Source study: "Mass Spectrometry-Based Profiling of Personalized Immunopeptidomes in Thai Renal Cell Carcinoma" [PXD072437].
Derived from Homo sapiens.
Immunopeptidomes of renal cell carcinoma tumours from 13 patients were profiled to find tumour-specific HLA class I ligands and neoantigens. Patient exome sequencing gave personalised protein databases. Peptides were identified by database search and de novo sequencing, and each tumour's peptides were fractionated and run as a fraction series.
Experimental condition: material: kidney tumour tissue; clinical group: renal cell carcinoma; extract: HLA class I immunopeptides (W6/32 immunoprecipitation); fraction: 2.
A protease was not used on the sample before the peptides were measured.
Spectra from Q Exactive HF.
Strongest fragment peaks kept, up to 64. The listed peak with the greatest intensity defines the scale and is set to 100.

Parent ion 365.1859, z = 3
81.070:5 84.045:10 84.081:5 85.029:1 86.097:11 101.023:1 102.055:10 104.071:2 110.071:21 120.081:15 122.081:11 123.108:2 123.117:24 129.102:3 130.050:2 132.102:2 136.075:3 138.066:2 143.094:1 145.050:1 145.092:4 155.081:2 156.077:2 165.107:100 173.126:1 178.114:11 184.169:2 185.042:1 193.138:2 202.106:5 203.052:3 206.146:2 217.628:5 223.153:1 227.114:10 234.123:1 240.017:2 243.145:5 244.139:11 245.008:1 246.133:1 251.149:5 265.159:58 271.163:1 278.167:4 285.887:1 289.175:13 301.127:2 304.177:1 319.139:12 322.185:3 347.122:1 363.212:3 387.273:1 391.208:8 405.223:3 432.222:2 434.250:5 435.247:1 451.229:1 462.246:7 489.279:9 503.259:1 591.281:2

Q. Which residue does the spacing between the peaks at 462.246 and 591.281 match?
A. Observed 129.035, residue mass 129.043, matched to glutamate (E).

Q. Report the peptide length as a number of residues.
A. Residues: 9.

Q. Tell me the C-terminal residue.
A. It is tyrosine (Y).

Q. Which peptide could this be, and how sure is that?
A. SRFAEALHY
How sure: 0.99
Other contenders: none found

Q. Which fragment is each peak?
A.
| m/z | ion |
|---|---|
| 84.05 | imm. E-18 |
| 86.10 | imm. L/I |
| 102.06 | imm. E |
| 110.07 | imm. H |
| 120.08 | imm. F |
| 136.08 | imm. Y |
| 227.11 | b2-17 |
| 244.14 | b2 |
| 301.13 | y2-18 |
| 319.14 | y2 |
| 322.19 | internal-ALH |
| 363.21 | a3 |
| 391.21 | b3 |
| 432.22 | y3 |
| 434.25 | a4 |
| 451.23 | internal-EALH |
| 462.25 | b4 |
| 503.26 | y4 |
| 591.28 | b5 |

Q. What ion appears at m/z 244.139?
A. Ion b2 is the peak at m/z 244.139: the first 2 residues (SR), charge 1+.